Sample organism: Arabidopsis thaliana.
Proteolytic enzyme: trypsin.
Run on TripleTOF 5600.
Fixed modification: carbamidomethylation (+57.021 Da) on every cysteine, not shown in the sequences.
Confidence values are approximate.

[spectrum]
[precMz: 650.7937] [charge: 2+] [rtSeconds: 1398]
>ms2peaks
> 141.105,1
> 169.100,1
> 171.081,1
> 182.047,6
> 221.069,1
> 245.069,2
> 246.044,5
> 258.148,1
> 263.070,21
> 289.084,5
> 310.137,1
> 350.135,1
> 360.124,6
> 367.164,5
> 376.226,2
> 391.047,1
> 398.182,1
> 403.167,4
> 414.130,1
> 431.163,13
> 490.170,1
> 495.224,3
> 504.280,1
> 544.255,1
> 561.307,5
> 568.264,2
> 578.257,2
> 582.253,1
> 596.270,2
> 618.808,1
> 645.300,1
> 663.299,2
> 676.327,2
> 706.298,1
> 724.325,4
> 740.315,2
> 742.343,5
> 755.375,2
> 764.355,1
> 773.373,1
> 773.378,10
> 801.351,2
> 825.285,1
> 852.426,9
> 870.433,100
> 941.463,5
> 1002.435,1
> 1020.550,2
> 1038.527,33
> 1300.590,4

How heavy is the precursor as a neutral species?
The expression (m/z − 1.00728) × 2 evaluates to 1299.573 Da.

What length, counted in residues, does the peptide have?
The peptide is 12 residues long.

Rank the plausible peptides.
DM(ox)PAPPDGQTQK
Certainty: 99%
Other contenders: none

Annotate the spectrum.
169.100 is int(PA), 258.148 is y2-NH3, 263.070 is b2, 360.124 is b3, 367.164 is b4-CH4SO, 376.226 is y3, 403.167 is a4, 431.163 is b4, 495.224 is int(PPDGQ), 504.280 is y4, 561.307 is y5, 596.270 is int(PPDGQT), 676.327 is y6, 755.375 is y7-H2O, 773.378 is y7, 852.426 is y8-H2O, 870.433 is y8, 941.463 is y9, 1038.527 is y10, 1300.590 is precursor

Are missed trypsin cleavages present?
No, none.